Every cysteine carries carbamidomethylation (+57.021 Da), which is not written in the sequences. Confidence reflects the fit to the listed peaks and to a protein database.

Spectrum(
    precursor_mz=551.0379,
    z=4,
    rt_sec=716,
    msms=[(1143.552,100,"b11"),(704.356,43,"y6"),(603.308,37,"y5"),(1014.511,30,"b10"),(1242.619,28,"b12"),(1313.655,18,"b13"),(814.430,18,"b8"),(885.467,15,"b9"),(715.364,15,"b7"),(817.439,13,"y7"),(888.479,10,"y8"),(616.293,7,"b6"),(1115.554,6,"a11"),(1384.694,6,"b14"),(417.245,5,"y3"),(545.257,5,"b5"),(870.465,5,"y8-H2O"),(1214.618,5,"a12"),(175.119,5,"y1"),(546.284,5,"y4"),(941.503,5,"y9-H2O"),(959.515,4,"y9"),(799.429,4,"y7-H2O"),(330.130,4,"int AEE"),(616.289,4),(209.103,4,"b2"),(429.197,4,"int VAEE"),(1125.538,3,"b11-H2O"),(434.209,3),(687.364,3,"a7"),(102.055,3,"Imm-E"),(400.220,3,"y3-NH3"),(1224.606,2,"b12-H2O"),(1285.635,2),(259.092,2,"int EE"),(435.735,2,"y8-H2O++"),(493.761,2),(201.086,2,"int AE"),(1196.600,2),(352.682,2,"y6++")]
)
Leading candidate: AHQAHAVVAEEVAALTGELER, probability 0.99
Modified residues: none
Molecular formula: C94H153N29O32
Monoisotopic mass: 2200.1236 Da
Precursor error: -0.5 ppm
Intensity explained: 97%
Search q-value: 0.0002
Precursor neutral mass: 2200.122 Da
Stretches of unproven order: A1-H2, Q3-H5, L19-E20

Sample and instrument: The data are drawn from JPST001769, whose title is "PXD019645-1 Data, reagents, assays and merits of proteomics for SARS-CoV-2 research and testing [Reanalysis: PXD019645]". The protein sample was treated with trypsin for digestion. Data were collected on Orbitrap Fusion Lumos.